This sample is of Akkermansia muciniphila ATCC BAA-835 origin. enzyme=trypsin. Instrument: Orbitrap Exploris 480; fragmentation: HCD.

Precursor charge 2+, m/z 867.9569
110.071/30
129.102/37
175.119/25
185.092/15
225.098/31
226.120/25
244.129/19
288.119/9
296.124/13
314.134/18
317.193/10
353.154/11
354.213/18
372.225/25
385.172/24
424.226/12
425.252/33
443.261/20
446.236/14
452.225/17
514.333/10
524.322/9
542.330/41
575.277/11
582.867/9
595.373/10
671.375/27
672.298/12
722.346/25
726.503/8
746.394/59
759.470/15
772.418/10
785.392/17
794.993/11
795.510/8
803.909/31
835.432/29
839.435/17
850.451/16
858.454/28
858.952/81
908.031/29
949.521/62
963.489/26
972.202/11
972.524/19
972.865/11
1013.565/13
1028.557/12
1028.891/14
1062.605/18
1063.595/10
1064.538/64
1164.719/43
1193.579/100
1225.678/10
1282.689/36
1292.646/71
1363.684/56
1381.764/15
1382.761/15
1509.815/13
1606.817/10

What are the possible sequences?
  KDKAVETQLFEEAAR, probability 99%

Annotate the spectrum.
* 175.119 = y1
* 226.120 = b2-H2O
* 244.129 = b2
* 317.193 = y3
* 354.213 = b3-H2O
* 372.225 = b3
* 425.252 = b4-H2O
* 443.261 = b4
* 446.236 = y4
* 514.333 = a5
* 524.322 = b5-H2O
* 542.330 = b5
* 575.277 = y5
* 671.375 = b6
* 722.346 = y6
* 746.394 = y13²⁺
* 772.418 = b7
* 803.909 = y14²⁺
* 835.432 = y7
* 858.952 = parent-H2O²⁺
* 963.489 = y8
* 1013.565 = b9
* 1064.538 = y9
* 1193.579 = y10
* 1292.646 = y11
* 1363.684 = y12
* 1606.817 = y14

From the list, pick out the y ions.
y1, y3, y4, y5, y6, y7, y8, y9, y10, y11, y12, y13 and y14.

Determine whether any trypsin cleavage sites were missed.
After K1 and K3; 2 in total.

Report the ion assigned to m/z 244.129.
The ion at m/z 244.129 is b2, corresponding to the first 2 residues (KD), charge 1+.